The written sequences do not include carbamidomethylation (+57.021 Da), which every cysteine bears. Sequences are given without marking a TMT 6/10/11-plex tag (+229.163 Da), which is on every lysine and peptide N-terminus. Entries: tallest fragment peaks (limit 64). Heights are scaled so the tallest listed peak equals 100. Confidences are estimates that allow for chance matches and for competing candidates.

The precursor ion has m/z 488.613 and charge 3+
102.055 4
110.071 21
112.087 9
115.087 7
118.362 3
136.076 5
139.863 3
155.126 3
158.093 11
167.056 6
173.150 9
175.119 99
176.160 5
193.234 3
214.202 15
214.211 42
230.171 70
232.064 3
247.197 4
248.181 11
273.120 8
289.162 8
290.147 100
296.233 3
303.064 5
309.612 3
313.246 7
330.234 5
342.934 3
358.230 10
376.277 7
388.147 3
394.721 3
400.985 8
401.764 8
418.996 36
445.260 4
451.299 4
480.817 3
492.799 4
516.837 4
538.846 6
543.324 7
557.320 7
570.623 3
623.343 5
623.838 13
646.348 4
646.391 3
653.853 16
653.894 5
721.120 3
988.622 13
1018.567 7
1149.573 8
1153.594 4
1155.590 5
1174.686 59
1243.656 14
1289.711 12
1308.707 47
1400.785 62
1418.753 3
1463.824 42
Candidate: QSKVSADDR
Confidence in the match: very strong, 99%
Share of listed intensity explained: 50% | Backbone bonds with an ion: 7 of 8 | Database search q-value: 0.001 | Protein match: Cleavage and polyadenylation specificity factor subunit 6 (CPSF6, Q16630) | Location: 457-465 | Organism: Homo sapiens | Residues the ladder does not order: A6-D7
Assigned peaks:
102.055 4 ?
110.071 21 ?
112.087 9 Imm-R-NH3
115.087 7 ?
118.362 3 ?
136.076 5 ?
139.863 3 ?
155.126 3 ?
158.093 11 y1-NH3
167.056 6 ?
173.150 9 ?
175.119 99 y1
176.160 5 ?
193.234 3 ?
214.202 15 ?
214.211 42 ?
230.171 70 cleaved tag
232.064 3 ?
247.197 4 ?
248.181 11 ?
273.120 8 y2-NH3
289.162 8 ?
290.147 100 y2
296.233 3 ?
303.064 5 ?
309.612 3 ?
313.246 7 ?
330.234 5 a1
342.934 3 ?
358.230 10 b1
376.277 7 ?
388.147 3 y3-NH3
394.721 3 ?
400.985 8 ?
401.764 8 b3++
418.996 36 ?
445.260 4 b2
451.299 4 b4++
480.817 3 ?
492.799 4 ?
516.837 4 ?
538.846 6 ?
543.324 7 ?
557.320 7 ?
570.623 3 ?
623.343 5 ?
623.838 13 ?
646.348 4 ?
646.391 3 ?
653.853 16 ?
653.894 5 ?
721.120 3 ?
988.622 13 b5
1018.567 7 ?
1149.573 8 ?
1153.594 4 ?
1155.590 5 ?
1174.686 59 b7
1243.656 14 ?
1289.711 12 b8
1308.707 47 ?
1400.785 62 ?
1418.753 3 ?
1463.824 42 p

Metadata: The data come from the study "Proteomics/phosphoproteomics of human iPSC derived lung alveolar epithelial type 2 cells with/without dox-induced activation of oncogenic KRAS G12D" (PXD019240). The sample was obtained from Homo sapiens. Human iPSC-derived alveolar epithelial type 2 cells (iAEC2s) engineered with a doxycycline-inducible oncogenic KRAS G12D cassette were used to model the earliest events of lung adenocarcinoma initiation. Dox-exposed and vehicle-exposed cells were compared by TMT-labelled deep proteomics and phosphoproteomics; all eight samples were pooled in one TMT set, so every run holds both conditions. Peptides were generated by digestion with trypsin. Tandem mass spectra were obtained on Q Exactive HF-X. Charge deconvolution was applied to those fragments whose charge was readable.